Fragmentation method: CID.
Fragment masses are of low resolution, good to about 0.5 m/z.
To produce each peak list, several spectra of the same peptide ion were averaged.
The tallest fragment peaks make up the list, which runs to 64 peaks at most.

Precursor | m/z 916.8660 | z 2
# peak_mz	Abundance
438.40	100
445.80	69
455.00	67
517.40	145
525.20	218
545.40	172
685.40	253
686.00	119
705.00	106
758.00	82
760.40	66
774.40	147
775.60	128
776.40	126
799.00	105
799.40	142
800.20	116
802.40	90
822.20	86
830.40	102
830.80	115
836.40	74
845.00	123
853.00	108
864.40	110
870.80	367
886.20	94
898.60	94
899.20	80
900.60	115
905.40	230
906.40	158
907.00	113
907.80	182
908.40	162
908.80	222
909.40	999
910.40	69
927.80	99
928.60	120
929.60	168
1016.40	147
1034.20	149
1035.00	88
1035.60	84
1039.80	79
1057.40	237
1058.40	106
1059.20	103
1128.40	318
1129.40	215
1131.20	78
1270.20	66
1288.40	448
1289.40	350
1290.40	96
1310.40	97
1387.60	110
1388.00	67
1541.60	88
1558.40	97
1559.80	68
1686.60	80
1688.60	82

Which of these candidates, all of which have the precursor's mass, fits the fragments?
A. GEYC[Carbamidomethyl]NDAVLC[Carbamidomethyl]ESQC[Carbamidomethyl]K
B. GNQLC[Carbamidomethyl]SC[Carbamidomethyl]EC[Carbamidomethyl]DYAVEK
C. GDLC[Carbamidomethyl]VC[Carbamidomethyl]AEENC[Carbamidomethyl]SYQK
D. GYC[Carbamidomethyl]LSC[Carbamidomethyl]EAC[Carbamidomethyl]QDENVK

Answer: C

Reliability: 0.99
Labelled peaks:
438.40: y3
517.40: a5
525.20: y4
545.40: b5
685.40: y5
774.40: y12^2
799.40: y6
830.80: y13^2
905.40: b8
906.40: b8 M+1
907.80: p-H2O^2
928.60: y7
1016.40: b9-H2O
1057.40: y8
1058.40: y8 M+1
1128.40: y9
1129.40: y9 M+1
1288.40: y10
1289.40: y10 M+1
1387.60: y11
1541.60: b13-NH3
1686.60: b14